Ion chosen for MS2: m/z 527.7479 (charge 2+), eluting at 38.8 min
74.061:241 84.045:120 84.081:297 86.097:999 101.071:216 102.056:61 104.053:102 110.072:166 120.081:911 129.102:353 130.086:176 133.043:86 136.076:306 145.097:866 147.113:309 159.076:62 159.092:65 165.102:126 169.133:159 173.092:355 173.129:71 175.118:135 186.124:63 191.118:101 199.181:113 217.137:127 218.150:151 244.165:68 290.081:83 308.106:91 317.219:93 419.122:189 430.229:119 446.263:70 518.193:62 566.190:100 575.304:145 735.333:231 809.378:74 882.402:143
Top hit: TAFC[Carbamidomethyl]EEVAK
Probability: 99%
Competing matches: none found
Formula: C45H71N11O16S
Matched intensity: 63%
Precursor neutral mass: 1053.481 Da
Order not fixed by the main ion series: T1-A2
Peak assignments: y(1) +K at 147.113, y(2) +A at 218.150, y(3) +V at 317.219, y(4) +E at 446.263, y(5) +E at 575.304, y(6) +C[Carbamidomethyl] at 735.333, y(7) +F at 882.402, b(2) +TA at 173.092, y(1)-H2O at 129.102, y(1)-NH3 at 130.086, a(1) at 74.061, a(2) at 145.097, internal C[Carbamidomethyl]E at 290.081, internal FC[Carbamidomethyl] at 308.106, internal C[Carbamidomethyl]EE at 419.122, internal C[Carbamidomethyl]EEV at 518.193, internal FC[Carbamidomethyl]EE at 566.190, imm E-H2O at 84.045, imm K-NH3 at 84.081, imm E at 102.056, imm F at 120.081, imm C(cam) at 133.043

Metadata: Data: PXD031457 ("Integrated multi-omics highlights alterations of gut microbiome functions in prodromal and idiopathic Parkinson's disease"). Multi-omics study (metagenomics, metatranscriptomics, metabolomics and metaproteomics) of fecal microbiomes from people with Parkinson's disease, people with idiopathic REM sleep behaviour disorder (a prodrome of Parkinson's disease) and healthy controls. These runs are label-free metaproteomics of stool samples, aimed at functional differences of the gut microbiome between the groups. Sample conditions: organism: human gut metagenome; material: feces. Digestion: trypsin. The instrument was Q Exactive HF.